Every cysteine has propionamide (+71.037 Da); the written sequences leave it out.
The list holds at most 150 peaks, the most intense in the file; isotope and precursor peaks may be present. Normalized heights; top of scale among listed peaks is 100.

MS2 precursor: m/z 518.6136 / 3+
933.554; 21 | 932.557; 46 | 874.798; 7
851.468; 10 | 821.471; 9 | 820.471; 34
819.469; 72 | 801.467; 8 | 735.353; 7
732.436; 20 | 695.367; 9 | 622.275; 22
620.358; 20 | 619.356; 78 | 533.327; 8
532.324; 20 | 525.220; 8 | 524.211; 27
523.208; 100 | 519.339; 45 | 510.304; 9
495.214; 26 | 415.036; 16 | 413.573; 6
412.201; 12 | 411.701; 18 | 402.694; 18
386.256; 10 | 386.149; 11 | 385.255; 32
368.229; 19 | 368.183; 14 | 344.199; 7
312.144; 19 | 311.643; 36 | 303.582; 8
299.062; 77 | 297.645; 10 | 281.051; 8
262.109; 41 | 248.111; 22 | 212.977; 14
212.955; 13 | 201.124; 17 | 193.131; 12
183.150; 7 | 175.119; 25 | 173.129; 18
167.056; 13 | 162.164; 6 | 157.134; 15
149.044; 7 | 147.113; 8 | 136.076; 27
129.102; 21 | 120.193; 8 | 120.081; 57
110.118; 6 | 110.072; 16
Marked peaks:
175.12 y1 +R
385.26 y3 +PI
193.13 y3++
532.32 y4 +F
619.36 y5 +S
732.44 y6 +L
819.47 y7 +S
932.56 y8 +L
386.15 b3 +PCN
523.21 b4 +H
262.11 b4++
622.28 b5 +V
311.64 b5++
735.35 b6 +L
368.18 b6++
411.70 b7++ +S
368.23 y3-NH3
801.47 y7-H2O
402.69 b7-H2O++
495.21 a4
173.13 int LS-CO
201.12 int LS
525.22 int CNHV
110.07 immonium H
120.08 immonium F
312.14 b5++ M+1
386.26 y3 M+1
412.20 b7++ M+1
524.21 b4 M+1
533.33 y4 M+1
620.36 y5 M+1
820.47 y7 M+1
821.47 y7 M+2
933.55 y8 M+1
Candidate peptides:
1. PCNHVLSLSFPIR - 0.99
Modifications: only the fixed ones; Backbone bonds with an ion: 9 of 12; Organism: Bos taurus; Observed mass: 1552.819 Da

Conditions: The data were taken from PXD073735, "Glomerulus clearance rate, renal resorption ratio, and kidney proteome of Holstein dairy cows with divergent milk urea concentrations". organism=Bos taurus. Cleaved with trypsin. Instrument | Q Exactive HF.